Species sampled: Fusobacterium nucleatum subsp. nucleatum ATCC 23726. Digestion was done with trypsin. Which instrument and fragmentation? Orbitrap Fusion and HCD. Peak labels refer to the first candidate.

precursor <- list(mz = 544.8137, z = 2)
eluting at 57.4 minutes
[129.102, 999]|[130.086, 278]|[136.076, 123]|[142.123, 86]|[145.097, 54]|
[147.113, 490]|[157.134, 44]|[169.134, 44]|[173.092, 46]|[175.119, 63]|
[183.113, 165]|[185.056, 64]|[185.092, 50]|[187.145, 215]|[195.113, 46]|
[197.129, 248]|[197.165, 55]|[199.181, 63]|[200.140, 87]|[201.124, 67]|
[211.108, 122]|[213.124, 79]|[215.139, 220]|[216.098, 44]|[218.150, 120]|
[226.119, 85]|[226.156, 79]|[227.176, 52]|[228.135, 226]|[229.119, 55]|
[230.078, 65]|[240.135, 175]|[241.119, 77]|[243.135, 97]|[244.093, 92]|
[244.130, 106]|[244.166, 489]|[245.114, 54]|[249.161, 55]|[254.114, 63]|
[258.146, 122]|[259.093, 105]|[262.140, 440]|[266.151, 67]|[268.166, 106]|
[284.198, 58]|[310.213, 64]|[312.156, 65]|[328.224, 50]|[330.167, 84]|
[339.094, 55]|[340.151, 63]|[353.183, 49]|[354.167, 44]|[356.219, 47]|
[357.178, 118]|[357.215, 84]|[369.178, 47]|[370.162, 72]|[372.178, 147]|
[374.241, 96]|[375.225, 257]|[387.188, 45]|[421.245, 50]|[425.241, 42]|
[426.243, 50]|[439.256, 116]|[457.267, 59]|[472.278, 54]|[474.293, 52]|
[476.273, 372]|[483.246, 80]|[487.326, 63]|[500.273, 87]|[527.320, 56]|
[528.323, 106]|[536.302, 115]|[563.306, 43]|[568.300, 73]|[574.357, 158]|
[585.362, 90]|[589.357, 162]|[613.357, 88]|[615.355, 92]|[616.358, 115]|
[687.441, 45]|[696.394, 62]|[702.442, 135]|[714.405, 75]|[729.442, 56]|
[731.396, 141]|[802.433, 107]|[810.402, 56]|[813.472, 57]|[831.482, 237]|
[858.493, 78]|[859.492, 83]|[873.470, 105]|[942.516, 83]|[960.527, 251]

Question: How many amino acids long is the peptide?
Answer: Number of residues: 9.

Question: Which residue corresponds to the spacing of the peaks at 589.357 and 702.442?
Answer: Subtraction gives 113.085, which matches the residue mass of leucine or isoleucine (L/I) (113.084).

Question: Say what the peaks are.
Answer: 147.113 y1 +K, 262.140 y2 +D, 375.225 y3 +L, 476.273 y4 +T, 589.357 y5 +I, 702.442 y6 +L, 831.482 y7 +E, 960.527 y8 +E, 258.146 b2 +KE, 387.188 b3 +E, 500.273 b4 +L, 613.357 b5 +I, 714.405 b6 +T, 942.516 b8 +LD, 129.102 y1-H2O, 130.086 y1-NH3, 244.130 y2-H2O, 245.114 y2-NH3, 357.215 y3-H2O, 813.472 y7-H2O, 240.135 b2-H2O, 241.119 b2-NH3, 369.178 b3-H2O, 370.162 b3-NH3, 483.246 b4-NH3, 696.394 b6-H2O, 472.278 a4, 585.362 a5, 536.302 precursor-NH3 2+, 310.213 internal-LIT-H2O, 312.156 internal-TLD-H2O, 328.224 internal-LIT, 330.167 internal-TLD, 354.167 internal-EEL-H2O, 356.219 internal-ELI, 372.178 internal-EEL, 457.267 internal-ELIT

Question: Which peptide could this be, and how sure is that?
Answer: KEELITLDK
Match confidence: 99%
Likely interfering peptide: DNGNISLGVAK [z=2] - 218.150 y2, 230.078 b2, 374.241 y4, 487.326 y5, 574.357 y6, 687.441 y7